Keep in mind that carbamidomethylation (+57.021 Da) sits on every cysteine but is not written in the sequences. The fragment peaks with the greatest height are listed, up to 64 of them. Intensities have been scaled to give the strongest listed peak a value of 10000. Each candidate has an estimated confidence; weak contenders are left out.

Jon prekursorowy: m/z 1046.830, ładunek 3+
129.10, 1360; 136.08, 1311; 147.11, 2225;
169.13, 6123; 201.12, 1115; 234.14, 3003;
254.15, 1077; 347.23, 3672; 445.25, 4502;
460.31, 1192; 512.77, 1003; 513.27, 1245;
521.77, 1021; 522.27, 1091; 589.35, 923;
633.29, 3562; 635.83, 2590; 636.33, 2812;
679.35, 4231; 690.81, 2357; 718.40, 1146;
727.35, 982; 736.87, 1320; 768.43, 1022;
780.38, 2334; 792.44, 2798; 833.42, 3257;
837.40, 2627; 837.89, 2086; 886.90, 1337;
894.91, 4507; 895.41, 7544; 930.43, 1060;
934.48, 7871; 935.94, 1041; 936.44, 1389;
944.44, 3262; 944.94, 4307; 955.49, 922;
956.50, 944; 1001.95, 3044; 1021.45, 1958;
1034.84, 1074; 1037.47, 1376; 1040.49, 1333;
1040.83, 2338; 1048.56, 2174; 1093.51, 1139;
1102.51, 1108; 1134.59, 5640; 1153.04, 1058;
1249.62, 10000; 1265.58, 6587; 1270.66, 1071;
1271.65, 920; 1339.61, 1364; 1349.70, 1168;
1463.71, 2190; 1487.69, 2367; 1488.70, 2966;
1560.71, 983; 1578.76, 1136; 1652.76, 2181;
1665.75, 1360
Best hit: [+42.0106]-KFEPHLYSLDSNSDDVDSLTDEEILSK 98%
Mods: acetylation on the N-terminus
Theoretical neutral mass: 3137.4564 Da
From protein: Synaptotagmin-17 (SYT17, Q9BSW7)
Residues: 156-182
Species: Homo sapiens
Measured neutral mass: 3137.468 Da
Ions assigned:
y1-H2O	129.10
imm Y	136.08
y1	147.11
y2	234.14
y3	347.23
y4	460.31
y5	589.35
y6	718.40
y7	833.42
b15-H2O++	886.90
y8	934.48
b18-H2O++	1037.47
prec-H2O+++	1040.83
y10	1134.59
y11	1249.62
y13	1463.71
b26-H2O++	1487.69
y14	1578.76
y15	1665.75

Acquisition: The sample material stems from Homo sapiens. Digestion protease: trypsin. The experiment used HCD for fragmentation.